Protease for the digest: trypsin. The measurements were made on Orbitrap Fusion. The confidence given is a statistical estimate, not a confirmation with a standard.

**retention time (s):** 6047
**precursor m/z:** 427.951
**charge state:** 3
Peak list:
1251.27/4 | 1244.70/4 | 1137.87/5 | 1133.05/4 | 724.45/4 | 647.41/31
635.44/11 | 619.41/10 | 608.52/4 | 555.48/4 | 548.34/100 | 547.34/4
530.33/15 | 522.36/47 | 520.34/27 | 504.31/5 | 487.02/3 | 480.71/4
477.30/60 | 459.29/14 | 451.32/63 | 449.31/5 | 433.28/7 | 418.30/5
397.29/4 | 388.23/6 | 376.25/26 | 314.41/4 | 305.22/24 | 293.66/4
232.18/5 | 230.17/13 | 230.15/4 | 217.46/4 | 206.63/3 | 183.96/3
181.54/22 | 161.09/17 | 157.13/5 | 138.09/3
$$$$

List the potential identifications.
1. [+304.2071]-ATAVLAK[+304.2071] (firm, 99%)

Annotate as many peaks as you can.
  305.22 whole tag
  376.25 b1
  449.31 a2
  451.32 y1
  459.29 b2-H2O
  477.30 b2
  520.34 a3
  522.36 y2
  530.33 b3-H2O
  548.34 b3
  619.41 a4
  635.44 y3
  647.41 b4

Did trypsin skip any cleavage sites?
No.

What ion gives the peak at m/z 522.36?
Identity of m/z 522.36: y2 - the last 2 residues (AK), charge 1+.

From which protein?
Ubiquitin-conjugating enzyme E2 variant 1 (Ube2v1, Q9CZY3), residues 104 to 110 (other genes whose proteins hold it: 1).